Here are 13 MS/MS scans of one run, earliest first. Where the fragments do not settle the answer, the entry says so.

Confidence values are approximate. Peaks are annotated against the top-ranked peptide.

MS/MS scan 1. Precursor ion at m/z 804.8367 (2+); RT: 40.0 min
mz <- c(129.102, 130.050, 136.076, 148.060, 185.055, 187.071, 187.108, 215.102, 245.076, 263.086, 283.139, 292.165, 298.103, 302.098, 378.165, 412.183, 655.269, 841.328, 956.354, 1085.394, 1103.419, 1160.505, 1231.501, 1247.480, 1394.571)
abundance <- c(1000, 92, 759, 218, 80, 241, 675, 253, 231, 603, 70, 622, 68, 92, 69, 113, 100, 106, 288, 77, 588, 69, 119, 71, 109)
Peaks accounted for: 148.060 y1, 263.086 y2, 1103.419 y11, 1231.501 y12, 1394.571 y13, 215.102 b2, 378.165 b3, 1160.505 b11, 130.050 y1-H2O, 245.076 y2-H2O, 1085.394 y11-H2O, 187.108 a2, 187.071 internal EG, 283.139 internal PGQ, 292.165 internal YK, 302.098 internal GED, 412.183 internal PGQE, 136.076 imm Y
Likeliest peptide: DVYKPGQEGGEGEDE, highly likely, 90%

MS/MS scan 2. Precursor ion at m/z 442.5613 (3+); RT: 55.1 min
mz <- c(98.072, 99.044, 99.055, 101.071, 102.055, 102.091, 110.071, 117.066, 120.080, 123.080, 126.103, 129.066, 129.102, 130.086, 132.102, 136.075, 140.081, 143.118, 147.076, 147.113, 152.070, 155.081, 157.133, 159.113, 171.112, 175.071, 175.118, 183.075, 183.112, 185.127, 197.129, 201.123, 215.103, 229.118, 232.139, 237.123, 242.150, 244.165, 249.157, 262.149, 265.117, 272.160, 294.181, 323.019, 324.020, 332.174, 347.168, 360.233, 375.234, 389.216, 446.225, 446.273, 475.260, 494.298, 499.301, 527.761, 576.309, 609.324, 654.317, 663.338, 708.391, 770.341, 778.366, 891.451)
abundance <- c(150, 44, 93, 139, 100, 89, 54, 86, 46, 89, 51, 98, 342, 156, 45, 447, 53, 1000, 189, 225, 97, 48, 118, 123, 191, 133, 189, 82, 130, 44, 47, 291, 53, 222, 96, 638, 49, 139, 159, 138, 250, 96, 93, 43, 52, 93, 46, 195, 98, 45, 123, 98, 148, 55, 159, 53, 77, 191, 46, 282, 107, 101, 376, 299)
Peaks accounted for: 147.113 y1, 360.233 y3, 475.260 y4, 576.309 y5, 332.174 y6++, 778.366 y7, 891.451 y8, 446.225 y8++, 527.761 y9++, 171.112 b2, 272.160 b3, 663.338 b6, 129.102 y1-H2O, 130.086 y1-NH3, 143.118 a2, 244.165 a3, 201.123 internal LD-CO, 229.118 internal LD, 237.123 internal TY-CO, 265.117 internal TY, 136.075 imm Y
Likeliest peptide: GLTYLDSTDGRK, almost certain, 99%

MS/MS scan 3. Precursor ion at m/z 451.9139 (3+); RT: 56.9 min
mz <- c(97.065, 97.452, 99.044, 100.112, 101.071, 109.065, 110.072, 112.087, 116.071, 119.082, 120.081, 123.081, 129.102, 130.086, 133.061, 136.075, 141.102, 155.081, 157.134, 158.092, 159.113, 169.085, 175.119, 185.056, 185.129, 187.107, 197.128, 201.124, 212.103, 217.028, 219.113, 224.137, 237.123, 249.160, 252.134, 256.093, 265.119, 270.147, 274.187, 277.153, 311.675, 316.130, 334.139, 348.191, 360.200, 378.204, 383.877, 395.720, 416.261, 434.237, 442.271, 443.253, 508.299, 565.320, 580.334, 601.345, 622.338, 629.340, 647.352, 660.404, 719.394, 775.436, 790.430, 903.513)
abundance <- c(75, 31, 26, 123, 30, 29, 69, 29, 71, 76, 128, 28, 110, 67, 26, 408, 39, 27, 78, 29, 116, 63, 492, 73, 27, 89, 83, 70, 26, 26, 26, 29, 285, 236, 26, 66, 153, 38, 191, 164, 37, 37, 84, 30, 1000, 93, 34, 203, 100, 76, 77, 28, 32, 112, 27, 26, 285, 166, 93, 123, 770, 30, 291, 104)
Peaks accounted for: 175.119 y1, 274.187 y2, 508.299 y4, 565.320 y5, 622.338 y6, 311.675 y6++, 719.394 y7, 360.200 y7++, 790.430 y8, 395.720 y8++, 903.513 y9, 187.107 b2, 158.092 y1-NH3, 270.147 b3-H2O, 159.113 a2, 155.081 internal PG, 157.134 internal LA-CO, 185.129 internal LA, 212.103 internal PGG, 237.123 internal TY-CO, 249.160 internal YL-CO, 265.119 internal TY, 277.153 internal YL, 348.191 internal YLA, 378.204 internal TYL, 110.072 imm H, 112.087 imm R-NH3, 136.075 imm Y
Likeliest peptide: VSTYLAPGGPHVR, almost certain, 99%

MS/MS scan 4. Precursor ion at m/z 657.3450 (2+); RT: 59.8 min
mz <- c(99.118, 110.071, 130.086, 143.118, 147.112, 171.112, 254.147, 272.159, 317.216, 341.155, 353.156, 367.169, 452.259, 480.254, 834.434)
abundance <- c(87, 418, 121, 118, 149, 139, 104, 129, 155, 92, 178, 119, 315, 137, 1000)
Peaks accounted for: 147.112 y1, 317.216 y3, 834.434 y8, 171.112 b2, 272.159 b3, 480.254 b5, 130.086 y1-NH3, 254.147 b3-H2O, 143.118 a2, 452.259 a5, 110.071 imm H
Likeliest peptide: VATAHPAFSDGLK, highly likely, 90%

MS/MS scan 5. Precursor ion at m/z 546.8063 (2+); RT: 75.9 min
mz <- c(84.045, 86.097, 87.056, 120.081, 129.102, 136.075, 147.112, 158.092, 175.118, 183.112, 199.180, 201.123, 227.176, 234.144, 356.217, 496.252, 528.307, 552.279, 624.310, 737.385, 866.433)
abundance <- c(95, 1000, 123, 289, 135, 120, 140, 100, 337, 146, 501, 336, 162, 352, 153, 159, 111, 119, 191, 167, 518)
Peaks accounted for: 175.118 y1, 496.252 y4, 624.310 y5, 737.385 y6, 866.433 y7, 227.176 b2, 356.217 b3, 158.092 y1-NH3, 199.180 a2, 84.045 imm E-H2O, 86.097 imm L/I, 136.075 imm Y
Likeliest peptide: LLEIQTGYR, almost certain, 99%

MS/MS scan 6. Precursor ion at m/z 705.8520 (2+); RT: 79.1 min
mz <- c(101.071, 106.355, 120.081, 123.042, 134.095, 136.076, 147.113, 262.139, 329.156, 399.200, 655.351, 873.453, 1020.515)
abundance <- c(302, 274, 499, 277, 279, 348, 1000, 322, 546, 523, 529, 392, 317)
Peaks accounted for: 147.113 y1, 262.139 y2, 655.351 b6, 873.453 b8, 1020.515 b9, 101.071 imm Q, 120.081 imm F
Likeliest peptide: RIQAADFAFEDK, highly likely, 90%

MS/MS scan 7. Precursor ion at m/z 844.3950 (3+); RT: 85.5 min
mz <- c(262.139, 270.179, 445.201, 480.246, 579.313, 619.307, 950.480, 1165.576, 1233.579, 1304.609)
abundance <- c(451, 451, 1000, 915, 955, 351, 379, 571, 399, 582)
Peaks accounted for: 262.139 y2, 480.246 y4, 579.313 y5, 950.480 y9, 1165.576 y11, 445.201 b4, 270.179 internal AVV
Likeliest peptide: TSQQIQEM(+15.99)M(+15.99)SGLNTSNAVVAFDK, highly likely, 90%

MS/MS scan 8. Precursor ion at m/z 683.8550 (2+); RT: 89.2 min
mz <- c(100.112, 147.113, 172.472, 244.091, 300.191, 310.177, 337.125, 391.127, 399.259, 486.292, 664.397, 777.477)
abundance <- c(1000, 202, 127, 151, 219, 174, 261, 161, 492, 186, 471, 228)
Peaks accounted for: 147.113 y1, 310.177 y2, 664.397 y5, 777.477 y6, 244.091 b2, 391.127 b3
Likeliest peptide: NEM(+15.99)AQILQLYK, almost certain, 99%

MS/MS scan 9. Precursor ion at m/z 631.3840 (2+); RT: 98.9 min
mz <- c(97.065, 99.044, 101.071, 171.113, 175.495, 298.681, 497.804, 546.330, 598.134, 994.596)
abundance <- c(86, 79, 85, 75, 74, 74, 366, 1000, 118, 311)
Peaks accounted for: 994.596 y9, 497.804 y9++, 546.330 y10++, 171.113 b2, 101.071 imm Q
Likeliest peptide: VAPPTGLQLLPR, about even, 60%

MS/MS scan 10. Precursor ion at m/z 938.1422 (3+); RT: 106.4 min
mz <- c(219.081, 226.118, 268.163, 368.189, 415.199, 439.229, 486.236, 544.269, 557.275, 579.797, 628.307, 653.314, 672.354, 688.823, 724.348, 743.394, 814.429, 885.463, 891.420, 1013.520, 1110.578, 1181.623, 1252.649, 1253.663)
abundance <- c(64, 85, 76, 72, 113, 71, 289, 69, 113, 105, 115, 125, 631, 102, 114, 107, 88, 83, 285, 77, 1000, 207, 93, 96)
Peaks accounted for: 672.354 y6, 743.394 y7, 814.429 y8, 885.463 y9, 1013.520 y11, 1110.578 y12, 1181.623 y13, 1252.649 y14, 891.420 b10, 219.081 internal AM(+15.99), 226.118 internal APG, 268.163 internal APV, 415.199 internal PVAM(+15.99), 439.229 internal PGAAAA, 486.236 internal PVAM(+15.99)A, 557.275 internal PVAM(+15.99)AA
Likeliest peptide: TFGVDASAAAPVAM(+15.99)AAIAAPGAAAAPAVEEK, highly likely, 90%

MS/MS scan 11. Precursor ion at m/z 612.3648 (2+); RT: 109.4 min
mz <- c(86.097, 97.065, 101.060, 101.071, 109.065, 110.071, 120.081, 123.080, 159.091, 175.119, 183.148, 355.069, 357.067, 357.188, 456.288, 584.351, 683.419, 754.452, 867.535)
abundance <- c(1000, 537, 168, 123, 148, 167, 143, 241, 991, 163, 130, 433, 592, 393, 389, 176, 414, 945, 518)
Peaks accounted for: 175.119 y1, 456.288 y4, 584.351 y5, 683.419 y6, 754.452 y7, 867.535 y8, 357.188 b3, 86.097 imm L/I, 101.071 imm Q, 159.091 imm W
Likeliest peptide: IGWLAVQPALR, almost certain, 99%

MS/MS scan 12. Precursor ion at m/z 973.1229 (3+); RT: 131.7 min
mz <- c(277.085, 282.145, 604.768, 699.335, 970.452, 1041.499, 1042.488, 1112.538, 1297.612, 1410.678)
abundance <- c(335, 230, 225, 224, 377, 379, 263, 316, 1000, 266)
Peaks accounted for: 699.335 y6, 970.452 y9, 1041.499 y10, 1112.538 y11, 1297.612 y13, 1410.678 y14, 282.145 b3-NH3, 277.085 internal M(+15.99)E
Likeliest peptide: QGLGDADFSAVM(+15.99)EAVLGQAAAEATEAHNK, about even, 60%

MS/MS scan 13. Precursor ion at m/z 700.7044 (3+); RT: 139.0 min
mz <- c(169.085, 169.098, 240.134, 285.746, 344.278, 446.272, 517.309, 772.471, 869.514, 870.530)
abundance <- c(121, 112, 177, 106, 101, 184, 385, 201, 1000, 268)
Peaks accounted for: 446.272 y4, 517.309 y5, 772.471 y8, 869.514 y9, 169.098 internal PA, 240.134 internal PAA
Likeliest peptide: ALQLEDEDVAFPAAIAASLR, about even, 60%

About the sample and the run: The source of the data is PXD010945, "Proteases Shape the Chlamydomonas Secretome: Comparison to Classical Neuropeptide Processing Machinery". Sample from Chlamydomonas reinhardtii. Recorded for this sample: material: soluble secretome of mating gametes; extract: SDS-PAGE gel slice, tryptic digest. The enzyme used for digestion was trypsin. The data come from Orbitrap Fusion.